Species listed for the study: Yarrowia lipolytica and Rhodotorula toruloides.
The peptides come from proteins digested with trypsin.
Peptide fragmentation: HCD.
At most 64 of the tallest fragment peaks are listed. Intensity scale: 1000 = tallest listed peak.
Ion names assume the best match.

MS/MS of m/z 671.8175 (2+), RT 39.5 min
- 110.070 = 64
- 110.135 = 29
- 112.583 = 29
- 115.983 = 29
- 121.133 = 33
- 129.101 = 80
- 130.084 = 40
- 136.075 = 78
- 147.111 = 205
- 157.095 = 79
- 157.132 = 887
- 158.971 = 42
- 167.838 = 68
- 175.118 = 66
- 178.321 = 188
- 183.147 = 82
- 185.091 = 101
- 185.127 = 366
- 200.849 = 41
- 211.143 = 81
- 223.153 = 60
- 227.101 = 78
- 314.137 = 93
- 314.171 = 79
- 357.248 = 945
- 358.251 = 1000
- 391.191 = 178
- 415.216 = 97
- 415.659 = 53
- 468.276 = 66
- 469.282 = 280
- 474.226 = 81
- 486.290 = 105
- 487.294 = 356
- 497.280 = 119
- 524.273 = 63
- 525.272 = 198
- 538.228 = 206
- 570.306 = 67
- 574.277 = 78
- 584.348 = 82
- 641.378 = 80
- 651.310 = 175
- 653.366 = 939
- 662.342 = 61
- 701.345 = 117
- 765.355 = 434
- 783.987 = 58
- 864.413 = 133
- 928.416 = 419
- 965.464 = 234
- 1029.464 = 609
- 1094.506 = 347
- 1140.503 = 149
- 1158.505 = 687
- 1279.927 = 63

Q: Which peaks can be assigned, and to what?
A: immonium Y (136.075), a2 (157.132), y1 (175.118), b2 (185.127), b3 (314.171), y3 (391.191), b4 (415.216), y4-CH4SO (474.226), y4 (538.228), y5 (651.310), y6 (765.355), y7-CH4SO (864.413), y7 (928.416), y8-CH4SO (965.464), y8 (1029.464), y9-CH4SO (1094.506), y9-H2O (1140.503), y9 (1158.505)

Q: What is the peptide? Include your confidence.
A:
  AIETYNLM(ox)SER: very high, 99%

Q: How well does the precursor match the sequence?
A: The error is -2.2 ppm, given a calculated m/z of 671.8190.

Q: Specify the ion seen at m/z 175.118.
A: The peak at m/z 175.118 comes from y1, that is, the last residue (R), charge 1+.

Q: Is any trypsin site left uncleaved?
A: No.

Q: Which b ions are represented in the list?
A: b2, b3 and b4.